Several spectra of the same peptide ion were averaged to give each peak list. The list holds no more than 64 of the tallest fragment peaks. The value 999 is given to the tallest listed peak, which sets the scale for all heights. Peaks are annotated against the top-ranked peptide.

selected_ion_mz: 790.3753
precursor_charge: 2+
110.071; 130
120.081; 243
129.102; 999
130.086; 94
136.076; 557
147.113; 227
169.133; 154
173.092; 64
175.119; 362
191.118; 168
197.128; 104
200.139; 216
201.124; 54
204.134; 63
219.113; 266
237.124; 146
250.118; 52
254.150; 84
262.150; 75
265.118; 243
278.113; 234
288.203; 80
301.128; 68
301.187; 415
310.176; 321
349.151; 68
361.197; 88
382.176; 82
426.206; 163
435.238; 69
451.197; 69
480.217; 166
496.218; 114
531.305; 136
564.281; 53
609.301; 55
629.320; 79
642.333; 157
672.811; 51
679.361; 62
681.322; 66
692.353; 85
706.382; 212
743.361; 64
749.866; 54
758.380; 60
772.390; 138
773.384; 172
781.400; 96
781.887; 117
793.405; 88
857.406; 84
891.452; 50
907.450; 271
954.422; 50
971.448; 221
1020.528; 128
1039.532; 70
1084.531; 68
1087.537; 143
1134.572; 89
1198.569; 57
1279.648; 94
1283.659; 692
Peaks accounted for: [(136.076, "immonium Y"), (175.119, "y1"), (907.450, "y8-CH4SO"), (219.113, "b2"), (120.081, "immonium F"), (971.448, "y8"), (191.118, "a2"), (110.071, "immonium H"), (1020.528, "y9-CH4SO"), (496.218, "b4"), (1134.572, "y10-CH4SO"), (793.405, "y7-CH4SO"), (857.406, "y7"), (382.176, "b3"), (288.203, "y2"), (629.320, "y5"), (435.238, "y3"), (349.151, "AYN internal"), (1084.531, "y9"), (681.322, "y11++"), (743.361, "y6"), (679.361, "y6-CH4SO"), (758.380, "parent-CH4SO++"), (1198.569, "y10"), (609.301, "b5"), (672.811, "y11-NH3++"), (954.422, "y8-NH3")]
ID: FAYNINNNGHM[+15.9949]LR
Conf.: 99%
Not ruled out: n/a
Mods: oxidation on M11 | Calculated mass: 1578.7361 Da | Explained intensity: 36% | Backbone bonds with an ion: 10 of 12

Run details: Sampled organism(s): Escherichia coli. Fragmentation method: HCD.